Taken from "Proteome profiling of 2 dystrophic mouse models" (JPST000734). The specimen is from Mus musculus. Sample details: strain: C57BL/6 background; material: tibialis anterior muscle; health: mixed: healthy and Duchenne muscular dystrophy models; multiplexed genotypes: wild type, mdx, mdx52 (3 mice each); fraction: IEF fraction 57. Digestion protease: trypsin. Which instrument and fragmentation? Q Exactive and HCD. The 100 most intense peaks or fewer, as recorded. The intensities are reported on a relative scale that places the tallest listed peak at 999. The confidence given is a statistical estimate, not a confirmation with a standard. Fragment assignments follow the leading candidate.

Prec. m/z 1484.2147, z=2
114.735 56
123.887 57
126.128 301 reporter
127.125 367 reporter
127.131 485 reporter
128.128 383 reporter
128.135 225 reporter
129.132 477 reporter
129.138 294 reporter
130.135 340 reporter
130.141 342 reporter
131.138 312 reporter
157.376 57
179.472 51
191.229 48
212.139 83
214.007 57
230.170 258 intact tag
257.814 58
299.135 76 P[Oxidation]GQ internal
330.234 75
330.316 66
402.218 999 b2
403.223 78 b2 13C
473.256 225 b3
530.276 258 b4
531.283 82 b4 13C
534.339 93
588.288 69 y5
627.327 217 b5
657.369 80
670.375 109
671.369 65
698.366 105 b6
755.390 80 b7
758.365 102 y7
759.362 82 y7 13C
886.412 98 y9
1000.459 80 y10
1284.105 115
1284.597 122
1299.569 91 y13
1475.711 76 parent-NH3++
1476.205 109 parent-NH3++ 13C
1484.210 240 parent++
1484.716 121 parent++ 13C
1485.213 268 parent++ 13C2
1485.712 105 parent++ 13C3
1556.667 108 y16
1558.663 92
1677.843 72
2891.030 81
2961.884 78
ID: [TMT6plex]-GDAGPAGP[Oxidation]K[TMT6plex]GEP[Oxidation]GSP[Oxidation]GENGAP[Oxidation]GQMGPR
Certainty: 0.35
Also possible: another sequence or form (0.65)